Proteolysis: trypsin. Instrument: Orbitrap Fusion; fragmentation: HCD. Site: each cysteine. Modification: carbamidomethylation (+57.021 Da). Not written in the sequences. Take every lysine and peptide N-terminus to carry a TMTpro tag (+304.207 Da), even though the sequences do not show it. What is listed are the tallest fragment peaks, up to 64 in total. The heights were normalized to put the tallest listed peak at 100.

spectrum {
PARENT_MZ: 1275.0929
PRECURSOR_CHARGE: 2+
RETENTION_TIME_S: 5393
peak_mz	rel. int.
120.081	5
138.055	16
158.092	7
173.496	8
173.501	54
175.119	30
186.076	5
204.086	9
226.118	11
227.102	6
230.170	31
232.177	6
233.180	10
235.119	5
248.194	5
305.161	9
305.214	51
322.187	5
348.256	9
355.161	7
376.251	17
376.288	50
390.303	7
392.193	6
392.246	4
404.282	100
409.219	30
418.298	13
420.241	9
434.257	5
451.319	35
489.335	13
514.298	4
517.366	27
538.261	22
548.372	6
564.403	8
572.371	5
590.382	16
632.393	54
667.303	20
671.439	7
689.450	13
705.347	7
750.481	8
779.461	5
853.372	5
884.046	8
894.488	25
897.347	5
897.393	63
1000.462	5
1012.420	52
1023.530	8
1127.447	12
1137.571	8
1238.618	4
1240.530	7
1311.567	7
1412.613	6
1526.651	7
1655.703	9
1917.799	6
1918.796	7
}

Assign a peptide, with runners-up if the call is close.
1. VIDFDENTALDDTEEESFR | near certain

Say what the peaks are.
120.081 [imm F]; 158.092 [y1-NH3]; 175.119 [y1]; 305.161 [y2-NH3]; 305.214 [cleaved tag]; 322.187 [y2]; 376.288 [a1]; 392.193 [y3-NH3]; 404.282 [b1]; 409.219 [y3]; 517.366 [b2]; 538.261 [y4]; 632.393 [b3]; 667.303 [y5]; 779.461 [b4]; 894.488 [b5]; 897.393 [y7]; 1012.420 [y8]; 1023.530 [b6]; 1127.447 [y9]; 1137.571 [b7]; 1238.618 [b8]; 1240.530 [y10]; 1311.567 [y11]; 1412.613 [y12]; 1526.651 [y13]; 1655.703 [y14]; 1917.799 [y16]; 1918.796 [y16 isotope]

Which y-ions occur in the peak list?
y1, y2, y3, y4, y5, y7, y8, y9, y10, y11, y12, y13, y14 and y16.